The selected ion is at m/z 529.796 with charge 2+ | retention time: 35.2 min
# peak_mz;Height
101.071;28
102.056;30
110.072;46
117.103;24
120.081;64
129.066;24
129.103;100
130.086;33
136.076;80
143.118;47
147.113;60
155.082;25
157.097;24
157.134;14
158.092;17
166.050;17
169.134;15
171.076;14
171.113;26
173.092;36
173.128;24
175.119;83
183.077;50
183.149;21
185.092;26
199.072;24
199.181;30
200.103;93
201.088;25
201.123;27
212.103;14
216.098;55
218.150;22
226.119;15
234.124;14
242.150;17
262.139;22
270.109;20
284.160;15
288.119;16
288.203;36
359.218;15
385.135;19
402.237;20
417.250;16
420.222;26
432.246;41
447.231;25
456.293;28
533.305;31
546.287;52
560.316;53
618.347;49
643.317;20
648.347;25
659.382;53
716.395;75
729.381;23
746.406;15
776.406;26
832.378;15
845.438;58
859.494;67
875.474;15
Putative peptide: AQLQSVGLDK [0.99]
PTMs: none
Intensity explained: 27%
Cleavages seen: 6 of 9
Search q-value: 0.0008
Stretches of unproven order: A1-Q2, S5-V6, G7-L8
Assignments: Imm-Q at 101.07, y1-H2O+ at 129.10, y1-NH3+ at 130.09, y1+ at 147.11, b2-NH3+ at 183.08, b2+ at 200.10, y2+ at 262.14, y4+ at 432.25, y6+ at 618.35, y7-NH3+ at 729.38, y7+ at 746.41, y8+ at 859.49

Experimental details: Sample: Drosophila melanogaster. The proteins were cleaved with trypsin. Peptides were fragmented with HCD and the spectra were recorded on Q Exactive.